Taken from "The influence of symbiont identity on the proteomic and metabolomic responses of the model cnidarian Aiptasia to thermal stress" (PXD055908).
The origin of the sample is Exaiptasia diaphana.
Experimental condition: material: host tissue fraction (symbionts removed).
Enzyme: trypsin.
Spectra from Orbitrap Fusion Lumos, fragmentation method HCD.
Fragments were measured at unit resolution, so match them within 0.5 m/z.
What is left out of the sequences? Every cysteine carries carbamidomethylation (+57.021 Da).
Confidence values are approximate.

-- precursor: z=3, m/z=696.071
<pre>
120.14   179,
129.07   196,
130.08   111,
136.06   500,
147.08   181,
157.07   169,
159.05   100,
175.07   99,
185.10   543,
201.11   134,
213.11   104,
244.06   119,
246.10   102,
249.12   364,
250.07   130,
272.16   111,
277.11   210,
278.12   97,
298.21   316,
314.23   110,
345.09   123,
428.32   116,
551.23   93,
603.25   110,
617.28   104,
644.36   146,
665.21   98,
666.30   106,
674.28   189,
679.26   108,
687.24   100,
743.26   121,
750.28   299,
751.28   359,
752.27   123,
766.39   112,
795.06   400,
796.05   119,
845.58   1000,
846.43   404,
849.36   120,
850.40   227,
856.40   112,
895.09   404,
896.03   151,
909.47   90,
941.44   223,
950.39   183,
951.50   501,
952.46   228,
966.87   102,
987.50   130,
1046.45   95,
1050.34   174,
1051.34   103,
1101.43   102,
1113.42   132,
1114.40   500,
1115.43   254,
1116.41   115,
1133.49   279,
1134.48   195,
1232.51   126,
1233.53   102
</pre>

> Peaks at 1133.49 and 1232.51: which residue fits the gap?
The gap equals 99.02 and corresponds to valine (V), which has a residue mass of 99.07.

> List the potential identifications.
1. LALVTGGEIVSTFGRPELVK: almost certain, 99%

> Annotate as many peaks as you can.
  845.58 y16(2+)
  185.10 b2
  951.50 y18(2+)
  895.09 y17(2+)
  795.06 y15(2+)
  751.28 b15(2+)
  298.21 b3
  1133.49 y10
  129.07 y1-H2O
  1134.48 y10 M+1
  147.08 y1
  120.14 immonium F
  157.07 a2
  987.50 y19(2+)
  1232.51 y11
  766.39 y14(2+)
  617.28 y11(2+)
  1233.53 y11 M+1
  246.10 y2
  1046.45 y9